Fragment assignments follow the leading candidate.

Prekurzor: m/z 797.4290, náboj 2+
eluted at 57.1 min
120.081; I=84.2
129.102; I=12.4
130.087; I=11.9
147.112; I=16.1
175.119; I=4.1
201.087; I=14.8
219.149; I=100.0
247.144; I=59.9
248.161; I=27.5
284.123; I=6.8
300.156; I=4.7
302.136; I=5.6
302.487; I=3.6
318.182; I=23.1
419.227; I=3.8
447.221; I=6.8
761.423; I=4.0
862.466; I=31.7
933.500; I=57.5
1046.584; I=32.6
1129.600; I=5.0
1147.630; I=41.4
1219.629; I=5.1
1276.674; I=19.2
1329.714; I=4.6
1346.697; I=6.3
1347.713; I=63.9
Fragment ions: 120.081 = immonium F, 129.102 = y1-H2O, 130.087 = y1-NH3, 147.112 = y1, 201.087 = int. AE, 219.149 = a2, 247.144 = b2, 248.161 = y2, 284.123 = int. AET-H2O, 300.156 = int. VAE, 302.136 = int. AET, 318.182 = b3, 419.227 = a4, 447.221 = b4, 862.466 = y7, 933.500 = y8, 1046.584 = y9, 1147.630 = y10, 1276.674 = y11, 1346.697 = b12, 1347.713 = y12
First choice: FVAETLATLRDETK, probability 99%
Chemical formula: C70H116N18O24
Matched intensity: 96%
Observed mass: 1592.843 Da

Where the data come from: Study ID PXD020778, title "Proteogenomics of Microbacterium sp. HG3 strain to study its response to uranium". The biological source of the sample is Microbacterium sp. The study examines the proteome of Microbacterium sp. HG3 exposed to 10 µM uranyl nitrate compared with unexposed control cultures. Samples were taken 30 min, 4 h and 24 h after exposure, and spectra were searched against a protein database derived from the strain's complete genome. Proteins were separated by SDS-PAGE, gel bands were excised and digested with trypsin, and peptides were analysed by nanoLC-MS/MS with a 180-min gradient on a Q Exactive HF. The protein sample was treated with trypsin for digestion. The mass spectrometer used for acquisition was Q Exactive HF.